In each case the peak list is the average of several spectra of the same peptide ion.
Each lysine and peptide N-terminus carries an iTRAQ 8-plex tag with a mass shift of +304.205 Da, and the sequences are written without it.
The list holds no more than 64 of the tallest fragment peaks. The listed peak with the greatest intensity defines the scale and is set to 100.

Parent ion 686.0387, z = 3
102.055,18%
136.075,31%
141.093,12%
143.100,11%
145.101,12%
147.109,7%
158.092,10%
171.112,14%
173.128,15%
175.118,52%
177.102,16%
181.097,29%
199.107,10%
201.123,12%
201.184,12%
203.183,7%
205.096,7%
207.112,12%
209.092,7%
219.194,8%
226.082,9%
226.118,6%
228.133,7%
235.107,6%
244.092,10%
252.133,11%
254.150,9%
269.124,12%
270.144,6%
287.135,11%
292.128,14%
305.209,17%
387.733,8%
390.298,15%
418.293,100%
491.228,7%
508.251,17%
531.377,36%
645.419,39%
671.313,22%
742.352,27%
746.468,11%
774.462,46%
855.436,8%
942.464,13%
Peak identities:
175.12,y1 +R
226.12,y3 2+ +FE
508.25,y4 +G
671.31,y5 +Y
742.35,y6 +A
855.44,y7 +L
942.46,y8 +S
418.29,b1 +I
531.38,b2 +I
645.42,b3 +N
774.46,b4 +E
158.09,y1-NH3
287.14,y2-NH3
491.23,y4-NH3
390.30,a1
746.47,a4
171.11,int(PT-CO)
173.13,int(SL-CO)
177.10,int(GF-CO)
181.10,int(PT-H2O)
199.11,int(PT)
201.12,int(SL)
205.10,int(GF)
207.11,int(AY-CO)
226.08,int(NE-H2O)
228.13,int(IN)
235.11,int(AY)
244.09,int(NE)
252.13,int(PTA-H2O)
270.14,int(PTA)
292.13,int(AYG)
102.06,imm E
136.08,imm Y
305.21,whole tag
Ranking:
#1 IINEPTAASLAYGFER, probability 0.99
Modified residues: only the fixed ones | Formula: C86[13C]7H146N23[15N]O28 | Calculated monoisotopic mass: 2055.0944 Da | Intensity explained: 86% | Bonds covered: 11 of 15 | Source protein: Heat shock 70 kDa protein 7, chloroplastic (HSP70-7, Q9LTX9) | Residues: 244-259 | Taxon: Arabidopsis thaliana | Order taken from the database: P5-A8, F14-E15

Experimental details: Sample species: Arabidopsis thaliana. Tandem mass spectra were obtained by HCD.